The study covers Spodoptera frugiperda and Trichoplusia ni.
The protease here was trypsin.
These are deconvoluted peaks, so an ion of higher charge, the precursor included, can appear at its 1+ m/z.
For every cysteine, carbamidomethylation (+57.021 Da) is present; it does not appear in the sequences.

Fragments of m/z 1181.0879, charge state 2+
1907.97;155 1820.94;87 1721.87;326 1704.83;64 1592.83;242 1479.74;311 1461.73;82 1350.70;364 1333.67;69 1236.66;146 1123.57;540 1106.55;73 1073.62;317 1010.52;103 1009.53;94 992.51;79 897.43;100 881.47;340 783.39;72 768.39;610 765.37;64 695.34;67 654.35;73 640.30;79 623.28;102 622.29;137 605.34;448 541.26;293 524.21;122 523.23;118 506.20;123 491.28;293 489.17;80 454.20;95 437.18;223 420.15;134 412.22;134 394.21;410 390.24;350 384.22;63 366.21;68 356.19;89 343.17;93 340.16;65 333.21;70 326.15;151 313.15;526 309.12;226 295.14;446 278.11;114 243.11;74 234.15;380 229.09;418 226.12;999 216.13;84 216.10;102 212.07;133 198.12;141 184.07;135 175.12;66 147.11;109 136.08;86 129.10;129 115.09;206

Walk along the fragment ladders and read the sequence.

Taking the precursor at m/z 1181.0879 with its charge of 2+, we get a neutral mass of 2360.161 Da.

The y series goes from the C-terminus, and its starting value is water plus a proton (19.018):
y1 147.11: +128.09 = K
y2 234.15: +87.04 = S
y3 333.21: +99.06 = V
y4 390.24: +57.03 = G
y5 491.28: +101.04 = T
y7 768.39: +277.11 = tentatively N + Y, order unknown
y8 881.47: +113.08 = L/I
y9 1009.53: +128.06 = Q
y10 1123.57: +114.04 = N
y11 1236.66: +113.09 = L/I
y12 1350.70: +114.04 = N
y13 1479.74: +129.04 = E
y14 1592.83: +113.09 = L/I
y15 1721.87: +129.04 = E
y16 1820.94: +99.07 = V
y17 1907.97: +87.03 = S
Whole peptide (MH+) minus the last y ion: 453.20 = an unassigned stretch

b ions read from the N-terminal end; the starting point is a proton (1.007):
b2 229.09: +228.08 = tentatively M + P, or N + N, order unknown
b3 326.15: +97.06 = P
b4 454.20: +128.05 = Q
b6 640.30: +186.10 = tentatively S + V, order unknown

These steps get as far as <228.08>PQSVELENLNQL<277.11>TGVSK, leaving the gaps open. Any L could be I.

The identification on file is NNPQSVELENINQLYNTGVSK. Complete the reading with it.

228.08 = NN (calculated 228.086)
277.11 = YN (calculated 277.106)
The peptide's calculated mass is 2360.161 Da.

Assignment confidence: almost certain
Matched peaks:
226.12,internal-PQ
768.39,y7
1123.57,y10
313.15,internal-PQS
295.14,internal-PQS-H2O
229.09,b2
234.15,y2
1350.70,y12
390.24,y4
881.47,y8
1721.87,y15
1479.74,y13
491.28,y5
541.26,internal-PQSVE
1592.83,y14
309.12,b3-NH3
437.18,b4-NH3
1907.97,y17
326.15,b3
1236.66,y11
198.12,internal-PQ-CO
622.29,b6-H2O
412.22,internal-PQSV
212.07,b2-NH3
129.10,y1-H2O
524.21,b5-NH3
278.11,internal-YN
147.11,y1
216.10,internal-QS
623.28,b6-NH3
454.20,b4
1009.53,y9
356.19,internal-INQ
1820.94,y16
136.08,imm. Y
216.13,y2-H2O
1461.73,y13-H2O
992.51,y9-NH3
640.30,b6
243.11,internal-NQ
1106.55,y10-NH3
333.21,y3
1333.67,y12-NH3
340.16,internal-NPQ
1704.83,y15-NH3